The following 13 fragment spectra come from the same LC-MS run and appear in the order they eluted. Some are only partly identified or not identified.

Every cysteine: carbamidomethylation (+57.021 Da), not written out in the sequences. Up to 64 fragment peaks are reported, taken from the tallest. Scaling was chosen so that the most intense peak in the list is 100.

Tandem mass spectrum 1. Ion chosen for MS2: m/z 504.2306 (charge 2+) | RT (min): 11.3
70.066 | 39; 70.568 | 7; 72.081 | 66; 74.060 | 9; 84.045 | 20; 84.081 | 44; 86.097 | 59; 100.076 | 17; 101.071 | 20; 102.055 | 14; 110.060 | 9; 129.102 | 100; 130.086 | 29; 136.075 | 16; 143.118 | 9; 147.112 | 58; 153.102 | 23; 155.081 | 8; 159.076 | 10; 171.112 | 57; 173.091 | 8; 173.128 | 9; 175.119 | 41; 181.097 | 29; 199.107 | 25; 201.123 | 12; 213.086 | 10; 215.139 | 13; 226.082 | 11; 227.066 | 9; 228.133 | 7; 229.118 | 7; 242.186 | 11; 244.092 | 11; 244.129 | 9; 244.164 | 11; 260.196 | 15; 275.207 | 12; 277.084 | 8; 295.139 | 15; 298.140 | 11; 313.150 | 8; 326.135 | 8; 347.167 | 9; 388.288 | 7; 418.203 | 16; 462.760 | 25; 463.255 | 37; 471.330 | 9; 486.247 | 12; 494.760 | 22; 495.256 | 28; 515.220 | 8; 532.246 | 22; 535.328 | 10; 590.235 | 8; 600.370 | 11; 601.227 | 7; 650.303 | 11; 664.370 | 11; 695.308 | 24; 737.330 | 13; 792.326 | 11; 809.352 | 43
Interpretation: (+26.02)-ATNYNAGDR, 0.85
Explained intensity: 31%; Cleavages seen: 6 of 8; Measured neutral mass: 1006.447 Da
Ion assignments: a(1) = 70.066, imm. T = 74.060, imm. Y = 136.075, a(2) = 171.112, y(1) = 175.119, b(2)-18 = 181.097, b(2) = 199.107, AGD internal = 244.092, b(3)-18 = 295.139, b(3) = 313.150, y(3) = 347.167, y(4) = 418.203, y(5)-17 = 515.220, y(5) = 532.246, y(6) = 695.308, y(7)-17 = 792.326, y(7) = 809.352

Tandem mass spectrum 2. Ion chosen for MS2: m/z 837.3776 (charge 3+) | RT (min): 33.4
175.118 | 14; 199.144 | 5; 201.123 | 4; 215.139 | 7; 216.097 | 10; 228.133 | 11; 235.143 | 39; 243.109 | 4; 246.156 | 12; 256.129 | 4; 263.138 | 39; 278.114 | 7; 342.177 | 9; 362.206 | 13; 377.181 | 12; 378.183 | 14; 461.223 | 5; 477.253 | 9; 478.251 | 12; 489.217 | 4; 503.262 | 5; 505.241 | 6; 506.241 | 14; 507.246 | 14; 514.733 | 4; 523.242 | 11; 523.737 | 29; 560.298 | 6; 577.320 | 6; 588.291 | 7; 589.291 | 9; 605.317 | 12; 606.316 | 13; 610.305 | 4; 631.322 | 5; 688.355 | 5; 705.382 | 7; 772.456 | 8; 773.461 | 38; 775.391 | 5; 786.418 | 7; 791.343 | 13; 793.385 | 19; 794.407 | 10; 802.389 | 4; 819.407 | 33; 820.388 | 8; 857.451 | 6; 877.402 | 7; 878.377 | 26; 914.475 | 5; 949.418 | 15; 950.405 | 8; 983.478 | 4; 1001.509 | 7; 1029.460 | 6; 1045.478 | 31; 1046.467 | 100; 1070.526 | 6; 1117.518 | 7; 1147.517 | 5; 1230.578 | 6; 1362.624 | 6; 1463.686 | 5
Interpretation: YVVVSHTAGSSCNTPASCQQQ(+0.98)AR with an M+1 precursor, 0.85
Explained intensity: 51%; Cleavages seen: 15 of 22; Measured neutral mass: 2509.111 Da (M+1 peak)
Ion assignments: y(1) = 175.118, VV internal = 199.144, NT internal = 216.097, a(2) = 235.143, y(2) = 246.156, PAS internal = 256.129, b(2) = 263.138, b(3) = 362.206, y(4) = 503.262, y(9)-18^2 = 514.733, y(9)^2 = 523.737, y(5) = 631.322, b(7) = 786.418, y(6) = 791.343, b(8) = 857.451, y(7) = 878.377, b(9) = 914.475, y(8) = 949.418, b(10)-18 = 983.478, b(10) = 1001.509, y(9)-17 = 1029.460, y(9) = 1046.467, b(11)-18 = 1070.526, y(10) = 1147.517, b(12)-18 = 1230.578, b(13) = 1362.624, b(14) = 1463.686

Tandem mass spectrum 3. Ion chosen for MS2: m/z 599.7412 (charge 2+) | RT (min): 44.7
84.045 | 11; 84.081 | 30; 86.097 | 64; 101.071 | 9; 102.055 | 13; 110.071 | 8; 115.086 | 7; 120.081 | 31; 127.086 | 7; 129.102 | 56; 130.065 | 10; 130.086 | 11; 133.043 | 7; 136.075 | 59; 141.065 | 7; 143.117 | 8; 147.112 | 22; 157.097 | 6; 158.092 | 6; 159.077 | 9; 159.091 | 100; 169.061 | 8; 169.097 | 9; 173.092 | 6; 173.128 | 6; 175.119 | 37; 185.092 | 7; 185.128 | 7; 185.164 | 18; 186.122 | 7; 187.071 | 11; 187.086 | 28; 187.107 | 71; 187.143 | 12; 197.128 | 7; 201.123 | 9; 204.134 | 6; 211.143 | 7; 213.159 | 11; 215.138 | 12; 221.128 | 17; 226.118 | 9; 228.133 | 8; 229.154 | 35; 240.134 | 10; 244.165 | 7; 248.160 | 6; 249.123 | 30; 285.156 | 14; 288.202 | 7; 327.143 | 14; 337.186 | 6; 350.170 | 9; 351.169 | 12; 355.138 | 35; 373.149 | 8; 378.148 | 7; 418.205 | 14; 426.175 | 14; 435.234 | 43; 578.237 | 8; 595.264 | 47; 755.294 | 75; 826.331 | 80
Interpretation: Q(+0.98)GWACCPYR, 0.99
Explained intensity: 46%; Cleavages seen: 6 of 8; Measured neutral mass: 1197.468 Da
Ion assignments: a(1) = 102.055, imm. C(cam) = 133.043, imm. Y = 136.075, y(1)-17 = 158.092, a(2) = 159.077, imm. W = 159.091, b(2)-18 = 169.061, y(1) = 175.119, b(2) = 187.071, b(3)-18 = 355.138, b(3) = 373.149, y(5)^2 = 378.148, y(3)-17 = 418.205, b(4)-18 = 426.175, y(3) = 435.234, y(4)-17 = 578.237, y(4) = 595.264, y(5) = 755.294, y(6) = 826.331

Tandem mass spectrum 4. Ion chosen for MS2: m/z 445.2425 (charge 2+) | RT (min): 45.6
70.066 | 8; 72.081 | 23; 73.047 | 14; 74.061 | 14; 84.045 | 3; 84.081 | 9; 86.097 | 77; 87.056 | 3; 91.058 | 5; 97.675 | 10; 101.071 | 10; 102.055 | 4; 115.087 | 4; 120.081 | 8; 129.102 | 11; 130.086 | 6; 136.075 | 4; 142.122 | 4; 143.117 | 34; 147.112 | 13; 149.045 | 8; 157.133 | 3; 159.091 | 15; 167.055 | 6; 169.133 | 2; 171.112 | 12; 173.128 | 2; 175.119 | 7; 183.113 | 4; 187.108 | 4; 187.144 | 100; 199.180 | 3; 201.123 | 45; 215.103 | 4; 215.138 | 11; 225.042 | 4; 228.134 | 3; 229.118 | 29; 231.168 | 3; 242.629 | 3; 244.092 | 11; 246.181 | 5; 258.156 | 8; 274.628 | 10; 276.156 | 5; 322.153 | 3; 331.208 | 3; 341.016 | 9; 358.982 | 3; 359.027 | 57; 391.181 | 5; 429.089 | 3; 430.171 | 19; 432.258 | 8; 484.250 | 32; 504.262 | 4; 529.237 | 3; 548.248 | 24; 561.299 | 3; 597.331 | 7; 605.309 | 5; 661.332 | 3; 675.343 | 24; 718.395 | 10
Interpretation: TINQ(+0.98)WVK, 0.75 / TIN(+0.98)QWVK, 0.05
These differ only in where the modification sits.
Measured neutral mass: 888.470 Da
Ion assignments under the best match: imm. V = 72.081, a(1) = 74.061, imm. K-17 = 84.081, imm. L/I = 86.097, imm. N = 87.056, y(1)-18 = 129.102, y(1)-17 = 130.086, y(1) = 147.112, imm. W = 159.091, a(2) = 187.144, b(2) = 215.138, y(2) = 246.181, NQ(+0.98)W internal = 430.171, y(3) = 432.258, NQ(+0.98)WV internal = 529.237, y(4) = 561.299, y(5) = 675.343

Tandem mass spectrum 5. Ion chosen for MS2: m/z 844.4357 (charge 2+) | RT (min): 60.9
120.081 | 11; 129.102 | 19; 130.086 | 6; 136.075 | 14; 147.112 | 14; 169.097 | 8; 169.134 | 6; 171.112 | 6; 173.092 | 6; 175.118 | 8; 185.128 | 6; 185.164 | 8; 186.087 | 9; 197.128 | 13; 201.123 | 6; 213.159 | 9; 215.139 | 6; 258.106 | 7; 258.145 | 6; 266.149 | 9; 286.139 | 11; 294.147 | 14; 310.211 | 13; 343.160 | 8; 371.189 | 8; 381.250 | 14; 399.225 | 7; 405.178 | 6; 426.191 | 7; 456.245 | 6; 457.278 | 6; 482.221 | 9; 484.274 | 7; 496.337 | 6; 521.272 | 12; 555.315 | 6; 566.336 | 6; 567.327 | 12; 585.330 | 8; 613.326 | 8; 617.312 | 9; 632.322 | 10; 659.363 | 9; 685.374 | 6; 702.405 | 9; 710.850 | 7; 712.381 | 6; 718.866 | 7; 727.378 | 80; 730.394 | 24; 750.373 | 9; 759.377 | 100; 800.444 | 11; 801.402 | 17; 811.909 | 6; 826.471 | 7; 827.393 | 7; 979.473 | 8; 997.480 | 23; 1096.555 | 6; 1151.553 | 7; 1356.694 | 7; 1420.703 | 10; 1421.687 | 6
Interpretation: VAPPATTAETLDVQM(+15.99)K, 0.90
Explained intensity: 46%; Cleavages seen: 7 of 15; Measured neutral mass: 1686.857 Da; Cleavage: one end was not made by the enzyme
Ion assignments: y(1)-18 = 129.102, y(1)-17 = 130.086, y(1) = 147.112, b(2) = 171.112, APP internal = 266.149, y(2) = 294.147, DVQ internal = 343.160, PATT internal = 371.189, y(3)-17 = 405.178, LDVQ internal = 456.245, y(4)-64 = 457.278, y(4) = 521.272, y(13)^2 = 710.850, y(14)-64^2 = 727.378, y(14)-18^2 = 750.373, y(14)^2 = 759.377, y(8) = 979.473, y(10) = 1151.553, y(13)-64 = 1356.694, y(13) = 1420.703

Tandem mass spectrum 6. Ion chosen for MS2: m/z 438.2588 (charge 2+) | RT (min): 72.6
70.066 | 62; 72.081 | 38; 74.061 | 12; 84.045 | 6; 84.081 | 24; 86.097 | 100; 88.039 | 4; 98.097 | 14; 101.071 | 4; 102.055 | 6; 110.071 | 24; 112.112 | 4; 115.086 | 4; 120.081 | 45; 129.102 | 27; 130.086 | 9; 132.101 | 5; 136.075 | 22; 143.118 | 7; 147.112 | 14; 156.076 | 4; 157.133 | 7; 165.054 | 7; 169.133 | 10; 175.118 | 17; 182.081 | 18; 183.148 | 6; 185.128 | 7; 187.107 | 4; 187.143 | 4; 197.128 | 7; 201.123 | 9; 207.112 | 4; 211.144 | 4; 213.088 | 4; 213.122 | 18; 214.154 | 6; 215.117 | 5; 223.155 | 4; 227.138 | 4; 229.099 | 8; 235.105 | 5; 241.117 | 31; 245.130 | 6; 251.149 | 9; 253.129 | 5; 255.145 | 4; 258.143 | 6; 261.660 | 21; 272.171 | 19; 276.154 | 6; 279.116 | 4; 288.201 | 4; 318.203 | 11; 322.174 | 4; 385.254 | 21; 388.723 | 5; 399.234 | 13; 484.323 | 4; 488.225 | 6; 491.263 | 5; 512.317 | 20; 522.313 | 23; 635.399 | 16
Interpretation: (+26.02)-VDLHLPR, 0.70
Measured neutral mass: 874.503 Da
Ion assignments: imm. P = 70.066, imm. V = 72.081, imm. L/I = 86.097, imm. D = 88.039, a(1) = 98.097, imm. H = 110.071, y(1) = 175.118, LP-28 internal = 183.148, LP internal = 211.144, a(2) = 213.122, LH-28 internal = 223.155, b(2) = 241.117, LH internal = 251.149, y(2)-17 = 255.145, y(4)^2 = 261.660, y(2) = 272.171, y(5)^2 = 318.203, y(3) = 385.254, b(4) = 491.263, y(4) = 522.313, y(5) = 635.399

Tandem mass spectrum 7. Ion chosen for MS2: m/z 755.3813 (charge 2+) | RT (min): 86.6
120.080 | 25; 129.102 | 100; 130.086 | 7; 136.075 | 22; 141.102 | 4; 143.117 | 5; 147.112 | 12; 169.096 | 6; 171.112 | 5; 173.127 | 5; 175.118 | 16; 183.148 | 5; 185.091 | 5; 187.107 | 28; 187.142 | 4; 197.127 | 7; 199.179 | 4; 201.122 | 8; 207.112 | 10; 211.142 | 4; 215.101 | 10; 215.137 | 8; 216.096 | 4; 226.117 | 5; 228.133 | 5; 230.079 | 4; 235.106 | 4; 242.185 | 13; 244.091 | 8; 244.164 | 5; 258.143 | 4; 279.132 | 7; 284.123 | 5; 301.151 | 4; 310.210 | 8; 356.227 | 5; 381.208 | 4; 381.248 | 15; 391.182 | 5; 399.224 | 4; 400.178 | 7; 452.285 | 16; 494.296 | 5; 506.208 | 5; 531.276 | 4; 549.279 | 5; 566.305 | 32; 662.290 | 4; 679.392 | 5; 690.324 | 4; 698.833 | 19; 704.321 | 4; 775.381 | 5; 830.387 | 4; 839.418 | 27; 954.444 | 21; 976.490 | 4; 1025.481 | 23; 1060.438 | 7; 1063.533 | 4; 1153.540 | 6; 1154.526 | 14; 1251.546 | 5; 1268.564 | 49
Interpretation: IKNQ(+0.98)ADCIPFFR, 0.95
Explained intensity: 38%; Cleavages seen: 9 of 11; Measured neutral mass: 1508.748 Da
Ion assignments: imm. F = 120.080, y(1) = 175.118, b(2) = 242.185, b(3) = 356.227, y(4)-17 = 549.279, y(4) = 566.305, y(5) = 679.392, y(11)-17^2 = 690.324, y(11)^2 = 698.833, y(6) = 839.418, y(7) = 954.444, y(8) = 1025.481, y(9) = 1154.526, y(10)-17 = 1251.546, y(10) = 1268.564

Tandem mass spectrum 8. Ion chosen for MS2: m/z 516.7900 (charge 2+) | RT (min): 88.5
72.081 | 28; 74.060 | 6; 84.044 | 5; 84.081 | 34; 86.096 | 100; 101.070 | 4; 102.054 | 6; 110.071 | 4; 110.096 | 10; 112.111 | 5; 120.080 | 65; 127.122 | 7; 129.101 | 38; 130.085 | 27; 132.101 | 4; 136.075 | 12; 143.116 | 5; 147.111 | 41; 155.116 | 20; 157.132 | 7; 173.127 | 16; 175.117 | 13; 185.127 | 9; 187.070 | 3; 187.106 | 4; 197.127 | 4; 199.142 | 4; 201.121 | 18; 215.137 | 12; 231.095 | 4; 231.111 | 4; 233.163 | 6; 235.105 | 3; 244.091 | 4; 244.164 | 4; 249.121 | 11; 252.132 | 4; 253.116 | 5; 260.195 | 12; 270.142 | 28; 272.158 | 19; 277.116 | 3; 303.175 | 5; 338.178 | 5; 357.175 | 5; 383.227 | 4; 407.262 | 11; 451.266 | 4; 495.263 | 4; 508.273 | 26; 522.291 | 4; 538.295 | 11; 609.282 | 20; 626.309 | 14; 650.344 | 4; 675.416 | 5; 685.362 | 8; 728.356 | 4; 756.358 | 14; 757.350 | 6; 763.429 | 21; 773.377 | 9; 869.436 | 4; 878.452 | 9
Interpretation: (+26.02)-DKIQDFLK, 0.85
Explained intensity: 60%; Cleavages seen: 6 of 7; Measured neutral mass: 1031.565 Da
Ion assignments: imm. Q-17 = 84.044, imm. K-17 = 84.081, imm. L/I = 86.096, imm. Q = 101.070, imm. F = 120.080, y(1)-18 = 129.101, y(1)-17 = 130.085, y(1) = 147.111, QD internal = 244.091, b(2)-18 = 252.132, b(2)-17 = 253.116, y(2) = 260.195, b(2) = 270.142, IQD internal = 357.175, b(3) = 383.227, y(3) = 407.262, precursor-17^2 = 508.273, y(4) = 522.291, b(5)-17 = 609.282, b(5) = 626.309, y(5) = 650.344, y(6) = 763.429, b(6) = 773.377, b(7)-17 = 869.436

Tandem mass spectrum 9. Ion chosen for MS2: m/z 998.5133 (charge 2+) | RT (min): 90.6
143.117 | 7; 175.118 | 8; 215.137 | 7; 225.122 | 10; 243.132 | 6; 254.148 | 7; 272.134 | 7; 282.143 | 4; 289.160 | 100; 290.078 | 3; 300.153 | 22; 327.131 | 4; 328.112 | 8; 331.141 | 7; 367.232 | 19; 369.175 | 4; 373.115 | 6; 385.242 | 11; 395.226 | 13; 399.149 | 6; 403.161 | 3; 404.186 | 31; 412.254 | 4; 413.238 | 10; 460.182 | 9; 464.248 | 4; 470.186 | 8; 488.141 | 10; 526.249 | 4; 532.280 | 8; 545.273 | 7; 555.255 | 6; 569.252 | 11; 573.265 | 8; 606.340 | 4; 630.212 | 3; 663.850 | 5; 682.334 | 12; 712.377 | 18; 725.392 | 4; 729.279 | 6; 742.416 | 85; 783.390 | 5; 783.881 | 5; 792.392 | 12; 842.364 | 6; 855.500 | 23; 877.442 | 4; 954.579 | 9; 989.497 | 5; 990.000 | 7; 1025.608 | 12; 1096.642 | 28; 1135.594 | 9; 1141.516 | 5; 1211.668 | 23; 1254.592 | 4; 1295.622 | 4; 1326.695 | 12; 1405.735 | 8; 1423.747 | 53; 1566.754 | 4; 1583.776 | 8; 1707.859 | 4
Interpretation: ELGICPDDAAVIPIKN(+0.98)NR, 0.99
Explained intensity: 85%; Cleavages seen: 14 of 17; Measured neutral mass: 1995.012 Da
Ion assignments: y(1) = 175.118, a(2) = 215.137, b(2)-18 = 225.122, b(2) = 243.132, y(2)-17 = 272.134, b(3)-18 = 282.143, y(2) = 289.160, b(3) = 300.153, PDD internal = 328.112, GIC internal = 331.141, CPD internal = 373.115, a(4) = 385.242, b(4)-18 = 395.226, PDDA internal = 399.149, y(3) = 404.186, b(4) = 413.238, PDDAA internal = 470.186, CPDD internal = 488.141, y(4) = 532.280, a(5) = 545.273, b(5)-18 = 555.255, PDDAAV internal = 569.252, b(5) = 573.265, y(11)^2 = 606.340, y(12)^2 = 663.850, y(13)^2 = 712.377, y(6)-17 = 725.392, y(6) = 742.416, y(14)-18^2 = 783.390, y(14)-17^2 = 783.881, y(14)^2 = 792.392, y(7) = 855.500, y(16)^2 = 877.442, precursor-18^2 = 989.497, precursor-17^2 = 990.000, y(9) = 1025.608, y(10) = 1096.642, b(11) = 1141.516, y(11) = 1211.668, b(12) = 1254.592, y(12) = 1326.695, y(13)-18 = 1405.735, y(13) = 1423.747, y(14)-17 = 1566.754, y(14) = 1583.776, b(16) = 1707.859

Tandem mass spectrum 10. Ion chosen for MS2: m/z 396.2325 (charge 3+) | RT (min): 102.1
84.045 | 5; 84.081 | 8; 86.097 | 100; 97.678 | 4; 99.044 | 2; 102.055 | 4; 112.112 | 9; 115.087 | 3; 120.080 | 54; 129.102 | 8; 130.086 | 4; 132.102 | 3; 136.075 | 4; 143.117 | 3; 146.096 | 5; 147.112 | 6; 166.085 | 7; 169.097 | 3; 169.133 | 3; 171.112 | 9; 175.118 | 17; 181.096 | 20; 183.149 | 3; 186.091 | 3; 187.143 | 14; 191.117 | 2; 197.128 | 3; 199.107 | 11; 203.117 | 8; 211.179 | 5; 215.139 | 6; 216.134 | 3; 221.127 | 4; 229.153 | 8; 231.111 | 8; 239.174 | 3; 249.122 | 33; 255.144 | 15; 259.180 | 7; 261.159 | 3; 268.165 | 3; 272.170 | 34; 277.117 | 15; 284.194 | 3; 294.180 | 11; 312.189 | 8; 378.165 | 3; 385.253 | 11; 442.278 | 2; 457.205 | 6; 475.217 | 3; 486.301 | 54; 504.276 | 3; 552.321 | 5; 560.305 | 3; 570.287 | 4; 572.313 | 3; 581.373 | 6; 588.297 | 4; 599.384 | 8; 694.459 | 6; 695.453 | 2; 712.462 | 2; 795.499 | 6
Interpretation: FQ(+0.98)PTLLTLPR, 0.98
Explained intensity: 74%; Cleavages seen: 7 of 9; Measured neutral mass: 1185.676 Da
Ion assignments: imm. L/I = 86.097, imm. F = 120.080, PT-28 internal = 171.112, y(1) = 175.118, PT-18 internal = 181.096, TL-28 internal = 187.143, TL-18 internal = 197.128, PT internal = 199.107, TL internal = 215.139, a(2) = 249.122, y(2)-17 = 255.144, y(2) = 272.170, b(2) = 277.117, PTL-18 internal = 294.180, PTL internal = 312.189, y(3) = 385.253, b(4)-18 = 457.205, b(4) = 475.217, y(4) = 486.301, a(5) = 560.305, b(5)-18 = 570.287, y(5)-18 = 581.373, b(5) = 588.297, y(5) = 599.384, y(6)-18 = 694.459, y(6) = 712.462, y(7)-18 = 795.499

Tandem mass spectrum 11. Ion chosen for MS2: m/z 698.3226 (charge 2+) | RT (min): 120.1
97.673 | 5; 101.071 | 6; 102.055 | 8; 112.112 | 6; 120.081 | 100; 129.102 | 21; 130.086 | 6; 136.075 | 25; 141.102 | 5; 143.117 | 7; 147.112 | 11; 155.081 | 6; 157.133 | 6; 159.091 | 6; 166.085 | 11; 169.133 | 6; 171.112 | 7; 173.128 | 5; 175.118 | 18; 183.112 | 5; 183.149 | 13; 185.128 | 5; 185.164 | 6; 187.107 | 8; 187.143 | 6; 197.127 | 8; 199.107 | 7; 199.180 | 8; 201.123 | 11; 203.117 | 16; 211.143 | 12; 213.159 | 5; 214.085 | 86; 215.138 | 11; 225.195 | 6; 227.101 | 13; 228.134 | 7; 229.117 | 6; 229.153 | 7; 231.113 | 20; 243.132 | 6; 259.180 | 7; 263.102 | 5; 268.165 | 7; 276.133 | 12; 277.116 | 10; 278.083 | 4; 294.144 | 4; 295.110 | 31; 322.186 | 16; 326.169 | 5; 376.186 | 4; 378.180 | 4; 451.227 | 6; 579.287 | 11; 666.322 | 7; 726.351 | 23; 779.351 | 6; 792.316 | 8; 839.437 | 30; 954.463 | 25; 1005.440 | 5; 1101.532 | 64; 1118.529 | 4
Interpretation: FM(+15.99)FDLFQQ(+0.98)FR, 0.95
Explained intensity: 44%; Cleavages seen: 8 of 9; Measured neutral mass: 1394.631 Da
Ion assignments: imm. Q = 101.071, imm. F = 120.081, y(1) = 175.118, b(2)-64 = 231.113, b(2) = 295.110, y(2) = 322.186, FDL internal = 376.186, b(3)-64 = 378.180, y(3) = 451.227, y(4) = 579.287, precursor-64^2 = 666.322, y(5) = 726.351, y(6) = 839.437, y(7) = 954.463, y(8) = 1101.532

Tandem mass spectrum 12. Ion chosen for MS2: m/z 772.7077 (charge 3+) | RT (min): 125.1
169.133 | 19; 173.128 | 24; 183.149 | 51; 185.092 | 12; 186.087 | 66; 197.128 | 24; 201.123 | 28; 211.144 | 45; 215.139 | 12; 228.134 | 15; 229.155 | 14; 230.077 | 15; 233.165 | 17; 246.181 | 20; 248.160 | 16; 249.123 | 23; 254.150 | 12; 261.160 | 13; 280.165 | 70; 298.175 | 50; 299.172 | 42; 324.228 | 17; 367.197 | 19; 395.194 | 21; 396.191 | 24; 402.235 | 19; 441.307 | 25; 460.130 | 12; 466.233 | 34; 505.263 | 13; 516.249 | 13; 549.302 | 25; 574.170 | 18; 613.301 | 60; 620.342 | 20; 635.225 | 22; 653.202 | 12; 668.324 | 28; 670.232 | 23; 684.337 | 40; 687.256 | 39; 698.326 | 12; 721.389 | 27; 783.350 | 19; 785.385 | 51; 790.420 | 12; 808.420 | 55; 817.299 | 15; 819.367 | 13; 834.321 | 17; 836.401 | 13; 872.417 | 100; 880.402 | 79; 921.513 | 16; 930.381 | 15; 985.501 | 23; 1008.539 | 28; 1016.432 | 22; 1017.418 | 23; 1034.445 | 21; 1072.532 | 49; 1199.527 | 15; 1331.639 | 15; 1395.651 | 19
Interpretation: NN(+0.98)N(+0.98)DNIFLSPLSISTAFAM(+15.99)TK, 0.60 / N(+0.98)NN(+0.98)DNIFLSPLSISTAFAM(+15.99)TK, 0.35
These differ only in where the modification sits.
Measured neutral mass: 2315.101 Da
Ion assignments under the best match: b(2) = 230.077, y(2) = 248.160, LSP-18 internal = 280.165, LSP internal = 298.175, y(3) = 395.194, y(4)-64 = 402.235, b(4) = 460.130, y(4) = 466.233, y(5)-64 = 549.302, b(5) = 574.170, y(5) = 613.301, y(6)-64 = 620.342, b(6)-17 = 670.232, y(6) = 684.337, b(6) = 687.256, y(7)-64 = 721.389, y(7) = 785.385, y(8)-64 = 808.420, b(7)-17 = 817.299, b(7) = 834.321, y(8) = 872.417, b(8)-17 = 930.381, y(9) = 985.501, y(10)-64 = 1008.539, b(9)-18 = 1016.432, b(9)-17 = 1017.418, b(9) = 1034.445, y(10) = 1072.532

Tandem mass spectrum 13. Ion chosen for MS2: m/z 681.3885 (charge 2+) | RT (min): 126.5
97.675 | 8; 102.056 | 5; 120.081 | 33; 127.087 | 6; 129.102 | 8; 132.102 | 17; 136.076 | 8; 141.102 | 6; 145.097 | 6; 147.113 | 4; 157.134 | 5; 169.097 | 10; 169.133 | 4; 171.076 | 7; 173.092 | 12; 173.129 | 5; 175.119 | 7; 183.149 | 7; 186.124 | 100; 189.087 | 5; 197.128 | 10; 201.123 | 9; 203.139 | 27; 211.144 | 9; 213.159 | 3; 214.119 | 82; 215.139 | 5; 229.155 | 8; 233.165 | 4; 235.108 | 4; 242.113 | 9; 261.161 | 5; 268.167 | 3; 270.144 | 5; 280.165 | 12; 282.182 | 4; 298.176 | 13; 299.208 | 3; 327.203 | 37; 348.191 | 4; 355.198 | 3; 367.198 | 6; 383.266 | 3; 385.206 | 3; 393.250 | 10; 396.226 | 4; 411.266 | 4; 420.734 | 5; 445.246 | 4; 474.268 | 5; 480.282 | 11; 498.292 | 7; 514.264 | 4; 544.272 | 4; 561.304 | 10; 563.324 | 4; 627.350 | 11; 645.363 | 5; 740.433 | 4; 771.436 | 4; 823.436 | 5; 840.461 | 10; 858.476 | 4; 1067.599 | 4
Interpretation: NVIFSPLSISTAL, 0.99
Explained intensity: 70%; Cleavages seen: 8 of 12; Measured neutral mass: 1360.762 Da; Cleavage: one end was not made by the enzyme
Ion assignments: imm. F = 120.081, y(1) = 132.102, TA-28 internal = 145.097, ST-18 internal = 171.076, TA internal = 173.092, LS-28 internal = 173.129, PL-28 internal = 183.149, a(2) = 186.124, ST internal = 189.087, LS internal = 201.123, y(2) = 203.139, PL internal = 211.144, VI internal = 213.159, b(2) = 214.119, IF-28 internal = 233.165, FS internal = 235.108, IF internal = 261.161, SPL-18 internal = 280.165, SPL internal = 298.176, a(3) = 299.208, b(3) = 327.203, IFS internal = 348.191, SPLS internal = 385.206, IFSP internal = 445.246, b(4) = 474.268, PLSIS internal = 498.292, b(5)-17 = 544.272, b(5) = 561.304, b(7) = 771.436, b(8)-18 = 840.461, b(8) = 858.476

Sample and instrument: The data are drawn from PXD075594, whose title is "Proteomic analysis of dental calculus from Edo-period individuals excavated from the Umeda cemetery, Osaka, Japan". Organism of origin: Homo sapiens. Conditions of this sample: material: dental calculus (archaeological). Peptides were generated by digestion with trypsin. Data were collected with HCD fragmentation on Q Exactive Plus.